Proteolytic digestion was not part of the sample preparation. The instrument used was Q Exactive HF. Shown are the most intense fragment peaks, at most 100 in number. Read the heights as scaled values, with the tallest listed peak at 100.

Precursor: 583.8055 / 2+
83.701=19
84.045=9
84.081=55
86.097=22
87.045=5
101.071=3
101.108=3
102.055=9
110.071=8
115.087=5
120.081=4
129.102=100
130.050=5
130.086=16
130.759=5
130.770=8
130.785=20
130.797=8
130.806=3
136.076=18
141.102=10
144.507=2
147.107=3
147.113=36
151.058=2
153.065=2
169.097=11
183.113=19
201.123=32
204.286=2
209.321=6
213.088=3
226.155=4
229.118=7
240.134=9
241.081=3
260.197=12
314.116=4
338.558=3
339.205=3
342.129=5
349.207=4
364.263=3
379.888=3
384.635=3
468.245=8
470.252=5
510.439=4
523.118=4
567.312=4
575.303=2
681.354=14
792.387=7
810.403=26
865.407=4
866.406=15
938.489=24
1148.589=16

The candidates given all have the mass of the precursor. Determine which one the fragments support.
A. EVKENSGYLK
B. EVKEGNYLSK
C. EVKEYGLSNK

A, that is, EVKENSGYLK. Matching the b and y ions to the spectrum gives 7 for A, 5 for B and 5 for C.

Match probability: 0.99
Peak labels: 84.045: imm. E-H2O, 84.081: imm. K-NH3, 86.097: imm. L/I, 101.108: imm. K, 102.055: a1, 129.102: y1-H2O, 130.086: y1-NH3, 136.076: imm. Y, 147.113: y1, 201.123: a2, 229.118: b2, 260.197: y2, 339.205: b3-H2O, 468.245: b4-H2O, 567.312: y5, 681.354: y6, 792.387: y7-H2O, 810.403: y7, 938.489: y8